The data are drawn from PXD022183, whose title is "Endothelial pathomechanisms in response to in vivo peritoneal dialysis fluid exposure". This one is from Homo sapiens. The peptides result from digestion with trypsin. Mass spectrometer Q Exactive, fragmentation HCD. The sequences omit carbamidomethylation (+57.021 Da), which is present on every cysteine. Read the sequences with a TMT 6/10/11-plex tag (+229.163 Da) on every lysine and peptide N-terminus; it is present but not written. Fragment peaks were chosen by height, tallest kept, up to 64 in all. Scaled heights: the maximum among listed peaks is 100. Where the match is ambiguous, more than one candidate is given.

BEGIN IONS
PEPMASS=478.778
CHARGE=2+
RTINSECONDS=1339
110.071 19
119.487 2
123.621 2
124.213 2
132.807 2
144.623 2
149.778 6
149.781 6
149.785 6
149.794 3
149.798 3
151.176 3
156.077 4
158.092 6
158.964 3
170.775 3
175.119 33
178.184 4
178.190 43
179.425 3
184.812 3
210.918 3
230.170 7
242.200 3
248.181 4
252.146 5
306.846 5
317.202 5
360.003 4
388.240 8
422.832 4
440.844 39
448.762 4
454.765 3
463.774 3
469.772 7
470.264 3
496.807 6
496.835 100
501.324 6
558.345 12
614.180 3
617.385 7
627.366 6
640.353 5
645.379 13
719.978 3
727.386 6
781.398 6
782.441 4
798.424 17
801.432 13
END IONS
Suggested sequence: SALGSHR
Confidence: 0.98
Next best: none
Modifications: only the fixed ones
Explained intensity: 30%
Backbone bonds with an ion: 6 of 6
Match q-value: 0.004
Neutral mass: 955.541 Da
Termini: one end was not made by the enzyme
Order taken from the database: none
Matched peaks: 175.119 = y1; 640.353 = y6; 317.202 = b1; 388.240 = b2; 501.324 = b3; 558.345 = b4; 645.379 = b5; 782.441 = b6; 158.092 = y1-NH3; 627.366 = b5-H2O; 617.385 = a5; 469.772 = precursor-H2O^2; 470.264 = precursor-NH3^2; 110.071 = immonium H; 230.170 = cleaved tag